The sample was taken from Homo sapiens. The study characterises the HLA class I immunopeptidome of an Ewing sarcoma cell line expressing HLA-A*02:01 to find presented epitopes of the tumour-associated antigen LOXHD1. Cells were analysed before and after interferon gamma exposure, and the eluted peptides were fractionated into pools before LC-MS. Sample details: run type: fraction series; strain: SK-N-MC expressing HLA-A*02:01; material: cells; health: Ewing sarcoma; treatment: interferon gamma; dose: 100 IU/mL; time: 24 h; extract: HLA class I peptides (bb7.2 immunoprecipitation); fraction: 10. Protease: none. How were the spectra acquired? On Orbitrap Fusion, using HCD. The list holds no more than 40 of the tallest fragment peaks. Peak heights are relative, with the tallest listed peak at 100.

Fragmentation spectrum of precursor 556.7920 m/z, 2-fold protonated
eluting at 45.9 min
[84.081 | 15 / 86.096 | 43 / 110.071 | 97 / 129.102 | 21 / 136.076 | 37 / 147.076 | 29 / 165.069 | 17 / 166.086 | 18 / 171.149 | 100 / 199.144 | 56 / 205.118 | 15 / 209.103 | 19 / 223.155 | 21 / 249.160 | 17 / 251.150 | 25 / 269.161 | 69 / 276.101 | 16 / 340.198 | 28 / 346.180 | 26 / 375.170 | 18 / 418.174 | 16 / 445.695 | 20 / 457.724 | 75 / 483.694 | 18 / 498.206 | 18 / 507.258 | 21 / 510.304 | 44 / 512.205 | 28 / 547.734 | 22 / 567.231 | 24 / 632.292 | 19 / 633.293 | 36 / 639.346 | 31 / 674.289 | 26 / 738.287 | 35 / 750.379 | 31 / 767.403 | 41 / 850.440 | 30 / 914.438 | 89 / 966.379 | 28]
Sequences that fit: {"VVM[Oxidation]QEGLAHI": "99%"}
Molecular formula: C48H81N13O15S; Theoretical neutral mass: 1111.5696 Da; Mass error: -0.1 ppm; Intensity explained: 64%; Backbone bonds with an ion: 7 of 9; Organism: Homo sapiens; Measured neutral mass: 1111.569 Da
Fragment assignments:
* 86.096 = imm. L/I
* 110.071 = imm. H
* 171.149 = a2
* 199.144 = b2
* 209.103 = internal AH
* 251.150 = y2-H2O
* 269.161 = y2
* 276.101 = internal M[Oxidation]Q
* 340.198 = y3
* 346.180 = b3
* 375.170 = internal VM[Oxidation]Q
* 457.724 = y8 2+
* 507.258 = y9 2+
* 510.304 = y5
* 639.346 = y6
* 750.379 = y7-NH3
* 767.403 = y7
* 850.440 = y8-CH4SO
* 914.438 = y8